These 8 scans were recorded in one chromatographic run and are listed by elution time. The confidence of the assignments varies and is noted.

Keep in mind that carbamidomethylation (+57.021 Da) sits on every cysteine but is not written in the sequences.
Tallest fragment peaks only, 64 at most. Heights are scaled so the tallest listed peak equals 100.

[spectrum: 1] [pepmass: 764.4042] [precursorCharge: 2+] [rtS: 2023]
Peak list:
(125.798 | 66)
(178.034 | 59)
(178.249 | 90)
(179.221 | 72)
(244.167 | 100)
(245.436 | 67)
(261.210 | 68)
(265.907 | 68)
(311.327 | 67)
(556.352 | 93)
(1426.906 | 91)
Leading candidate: VTVTEQGEQPSKPK 60%
Labelled peaks:
m/z 244.17: y2
m/z 556.35: y5

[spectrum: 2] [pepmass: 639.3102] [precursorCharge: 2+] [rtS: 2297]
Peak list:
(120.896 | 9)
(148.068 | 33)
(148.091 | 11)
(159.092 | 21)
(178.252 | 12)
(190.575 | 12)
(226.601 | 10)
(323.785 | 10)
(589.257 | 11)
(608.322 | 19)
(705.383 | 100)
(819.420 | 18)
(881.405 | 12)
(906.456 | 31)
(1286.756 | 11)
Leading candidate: ANWSNPPAHGAR 90%
Mods: none
Explained intensity: 59%
Order taken from the database: A1-W3, P7-R12
Labelled peaks:
m/z 159.09: imm. W
m/z 608.32: y6
m/z 705.38: y7
m/z 819.42: y8
m/z 906.46: y9

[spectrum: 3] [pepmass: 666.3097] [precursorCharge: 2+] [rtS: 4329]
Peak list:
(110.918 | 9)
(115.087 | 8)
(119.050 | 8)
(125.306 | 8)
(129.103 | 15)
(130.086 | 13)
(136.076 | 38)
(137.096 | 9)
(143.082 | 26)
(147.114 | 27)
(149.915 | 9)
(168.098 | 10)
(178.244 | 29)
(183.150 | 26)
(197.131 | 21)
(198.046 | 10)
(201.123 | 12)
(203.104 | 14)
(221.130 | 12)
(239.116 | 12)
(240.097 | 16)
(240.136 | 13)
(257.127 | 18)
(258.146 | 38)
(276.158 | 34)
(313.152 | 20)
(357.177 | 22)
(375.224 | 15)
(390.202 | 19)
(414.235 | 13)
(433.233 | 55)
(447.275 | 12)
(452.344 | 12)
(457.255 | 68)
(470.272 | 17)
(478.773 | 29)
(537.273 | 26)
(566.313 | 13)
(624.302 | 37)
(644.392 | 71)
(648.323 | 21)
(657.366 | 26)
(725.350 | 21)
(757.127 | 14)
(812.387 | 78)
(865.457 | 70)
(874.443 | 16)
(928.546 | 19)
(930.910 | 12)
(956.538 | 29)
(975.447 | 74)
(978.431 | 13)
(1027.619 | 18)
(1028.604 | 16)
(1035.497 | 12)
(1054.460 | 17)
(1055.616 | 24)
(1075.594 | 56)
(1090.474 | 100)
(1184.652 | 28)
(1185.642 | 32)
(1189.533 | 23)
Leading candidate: AAVDYSTSFNEK 99%
Mods: none
Explained intensity: 38%
Order taken from the database: none
Labelled peaks:
m/z 115.09: a2
m/z 129.10: y1-18
m/z 130.09: y1-17
m/z 136.08: imm. Y
m/z 143.08: b2
m/z 147.11: y1
m/z 258.15: y2-18
m/z 276.16: y2
m/z 357.18: b4
m/z 390.20: y3
m/z 537.27: y4
m/z 624.30: y5
m/z 725.35: y6
m/z 812.39: y7
m/z 975.45: y8
m/z 1090.47: y9
m/z 1189.53: y10

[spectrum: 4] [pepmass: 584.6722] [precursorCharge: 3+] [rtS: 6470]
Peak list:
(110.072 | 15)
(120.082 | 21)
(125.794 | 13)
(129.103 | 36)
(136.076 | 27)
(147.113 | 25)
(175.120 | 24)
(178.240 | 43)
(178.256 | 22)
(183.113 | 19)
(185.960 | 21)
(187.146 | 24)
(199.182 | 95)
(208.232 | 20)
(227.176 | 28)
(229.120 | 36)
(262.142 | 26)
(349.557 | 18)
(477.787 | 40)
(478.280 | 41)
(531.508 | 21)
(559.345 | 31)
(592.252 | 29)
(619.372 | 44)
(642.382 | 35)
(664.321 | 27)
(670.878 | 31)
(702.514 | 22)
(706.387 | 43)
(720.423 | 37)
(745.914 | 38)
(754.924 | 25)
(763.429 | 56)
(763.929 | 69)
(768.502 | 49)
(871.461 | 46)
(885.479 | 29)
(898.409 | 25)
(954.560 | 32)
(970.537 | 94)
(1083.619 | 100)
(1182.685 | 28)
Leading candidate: LLGQGTVIVDEKNPLR 99%
Mods: none
Explained intensity: 40%
Order taken from the database: G3-Q4, D10-L15
Labelled peaks:
m/z 175.12: y1
m/z 199.18: a2
m/z 227.18: b2
m/z 642.38: y11^2
m/z 670.88: y12^2
m/z 763.43: y14^2
m/z 763.93: y14^2+i
m/z 871.46: y7
m/z 970.54: y8
m/z 1083.62: y9
m/z 1182.69: y10

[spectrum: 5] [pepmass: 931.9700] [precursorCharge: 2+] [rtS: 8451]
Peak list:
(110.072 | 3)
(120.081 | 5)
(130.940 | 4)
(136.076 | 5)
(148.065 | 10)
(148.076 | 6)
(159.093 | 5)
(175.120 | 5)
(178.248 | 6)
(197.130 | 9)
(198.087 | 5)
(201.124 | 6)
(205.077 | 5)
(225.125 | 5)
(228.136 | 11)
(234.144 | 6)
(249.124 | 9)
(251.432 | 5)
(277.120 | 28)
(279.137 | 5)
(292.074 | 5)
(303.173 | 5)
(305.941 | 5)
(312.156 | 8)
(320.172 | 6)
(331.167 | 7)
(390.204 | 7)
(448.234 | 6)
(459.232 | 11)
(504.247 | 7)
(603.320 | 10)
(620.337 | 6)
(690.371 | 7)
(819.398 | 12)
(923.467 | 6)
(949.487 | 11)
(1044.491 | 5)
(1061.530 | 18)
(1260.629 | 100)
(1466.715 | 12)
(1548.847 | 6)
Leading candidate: FELNVPVDSIELCATR 90%
Mods: only the fixed ones
Explained intensity: 55%
Order taken from the database: F1-E2, P6-D8, S9-T15
Labelled peaks:
m/z 120.08: imm. F
m/z 175.12: y1
m/z 197.13: int(VP)
m/z 201.12: int(SI)
m/z 228.14: int(LN)
m/z 249.12: a2
m/z 277.12: b2
m/z 312.16: int(PVD)
m/z 390.20: b3
m/z 504.25: b4
m/z 603.32: b5
m/z 923.47: p-17^2
m/z 949.49: y8
m/z 1260.63: y11

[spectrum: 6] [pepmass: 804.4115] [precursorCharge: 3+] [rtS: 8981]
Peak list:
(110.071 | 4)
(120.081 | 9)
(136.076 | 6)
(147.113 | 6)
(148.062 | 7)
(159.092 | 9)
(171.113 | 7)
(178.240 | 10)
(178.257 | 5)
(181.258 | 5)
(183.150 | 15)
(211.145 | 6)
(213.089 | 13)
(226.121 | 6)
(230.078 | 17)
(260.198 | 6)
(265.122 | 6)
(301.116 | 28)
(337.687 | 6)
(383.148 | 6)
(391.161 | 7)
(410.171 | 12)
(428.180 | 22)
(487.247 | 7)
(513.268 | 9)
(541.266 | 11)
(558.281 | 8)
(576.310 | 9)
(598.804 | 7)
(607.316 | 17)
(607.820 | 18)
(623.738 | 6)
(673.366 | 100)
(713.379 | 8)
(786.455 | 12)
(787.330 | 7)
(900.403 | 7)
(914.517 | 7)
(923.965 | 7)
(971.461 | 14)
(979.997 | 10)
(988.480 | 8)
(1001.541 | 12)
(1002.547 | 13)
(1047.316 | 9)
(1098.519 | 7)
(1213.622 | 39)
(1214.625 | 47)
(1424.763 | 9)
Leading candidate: DNAIDQFLAPIPDSQIPQSVSR 90%
Mods: none
Explained intensity: 71%
Order taken from the database: D1-N2, I4-A9, P10-I11, P12-D13, Q18-R22
Labelled peaks:
m/z 120.08: imm. F
m/z 183.15: int(PI-28)
m/z 211.15: int(PI)
m/z 213.09: int(PD)
m/z 226.12: int(PQ)
m/z 230.08: b2
m/z 301.12: b3
m/z 391.16: int(DQF)
m/z 428.18: int(PDSQ)
m/z 541.27: int(PDSQI)
m/z 576.31: y5
m/z 598.80: y11-17^2
m/z 607.32: y11^2
m/z 607.82: y11^2+i
m/z 673.37: y6
m/z 786.46: y7
m/z 787.33: b7-17
m/z 914.52: y8
m/z 971.46: b9-17
m/z 988.48: b9
m/z 1001.54: y9
m/z 1002.55: y9+i
m/z 1213.62: y11
m/z 1214.63: y11+i

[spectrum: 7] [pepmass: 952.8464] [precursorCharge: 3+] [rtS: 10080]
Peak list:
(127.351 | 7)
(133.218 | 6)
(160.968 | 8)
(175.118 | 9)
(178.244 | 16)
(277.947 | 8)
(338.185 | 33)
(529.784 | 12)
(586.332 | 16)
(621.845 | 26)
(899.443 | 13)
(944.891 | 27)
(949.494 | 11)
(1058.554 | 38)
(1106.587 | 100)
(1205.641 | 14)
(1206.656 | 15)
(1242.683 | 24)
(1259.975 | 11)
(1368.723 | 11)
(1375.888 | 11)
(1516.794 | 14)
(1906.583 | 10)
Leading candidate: IGGLM(ox)TISTPAIAVFYVPVTSGVIDYR 90%
Mods: oxidation on M5
Explained intensity: 52%
Order taken from the database: I1-A11, I12-A13, V14-F15, P18-D25
Labelled peaks:
m/z 175.12: y1
m/z 338.19: y2
m/z 1058.55: b11
m/z 1106.59: y10
m/z 1205.64: y11
m/z 1242.68: b13
m/z 1368.72: y12

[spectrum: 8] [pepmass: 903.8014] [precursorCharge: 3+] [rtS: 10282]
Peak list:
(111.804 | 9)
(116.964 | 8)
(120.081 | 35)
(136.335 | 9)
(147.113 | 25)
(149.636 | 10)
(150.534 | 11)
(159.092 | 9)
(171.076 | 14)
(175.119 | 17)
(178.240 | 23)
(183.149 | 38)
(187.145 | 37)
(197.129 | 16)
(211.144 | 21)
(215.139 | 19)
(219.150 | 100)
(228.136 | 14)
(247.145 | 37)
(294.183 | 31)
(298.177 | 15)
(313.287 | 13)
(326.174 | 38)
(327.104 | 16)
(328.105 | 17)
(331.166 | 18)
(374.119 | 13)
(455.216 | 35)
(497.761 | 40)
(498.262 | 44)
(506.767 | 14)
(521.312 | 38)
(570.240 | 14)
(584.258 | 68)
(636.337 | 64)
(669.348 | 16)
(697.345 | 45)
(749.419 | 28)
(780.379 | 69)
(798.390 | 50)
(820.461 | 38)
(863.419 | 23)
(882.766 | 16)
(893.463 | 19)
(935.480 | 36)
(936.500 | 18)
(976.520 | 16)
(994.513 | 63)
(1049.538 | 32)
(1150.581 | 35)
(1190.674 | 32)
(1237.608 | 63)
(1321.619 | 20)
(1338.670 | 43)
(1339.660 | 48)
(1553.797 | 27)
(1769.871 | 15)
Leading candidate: FVPIDEELTITLTSTNDAIDNLFK 99%
Mods: none
Explained intensity: 49%
Order taken from the database: F1-V2, P3-L12, N21-L22
Labelled peaks:
m/z 120.08: imm. F
m/z 147.11: y1
m/z 219.15: a2
m/z 247.15: b2
m/z 294.18: y2
m/z 326.17: int(PID)
m/z 374.12: int(DEE)
m/z 455.22: int(PIDE)
m/z 521.31: y4
m/z 584.26: int(PIDEE)
m/z 636.34: y5
m/z 697.35: int(PIDEEL)
m/z 749.42: y6
m/z 820.46: y7
m/z 935.48: y8
m/z 1049.54: y9
m/z 1150.58: y10
m/z 1237.61: y11
m/z 1321.62: y12-17
m/z 1338.67: y12

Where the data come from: Sample species: Caenorhabditis elegans. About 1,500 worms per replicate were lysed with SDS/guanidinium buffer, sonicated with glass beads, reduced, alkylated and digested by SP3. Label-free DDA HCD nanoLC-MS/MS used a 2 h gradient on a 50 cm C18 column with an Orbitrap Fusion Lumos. Sample details: material: whole body; genotype: wild type; treatment: Pseudomonas lurida MYb11; time: 12 h post L4 (young adult); medium: peptone-free medium plates. Cleavage enzyme: trypsin. Data were collected with HCD fragmentation on Orbitrap Fusion Lumos.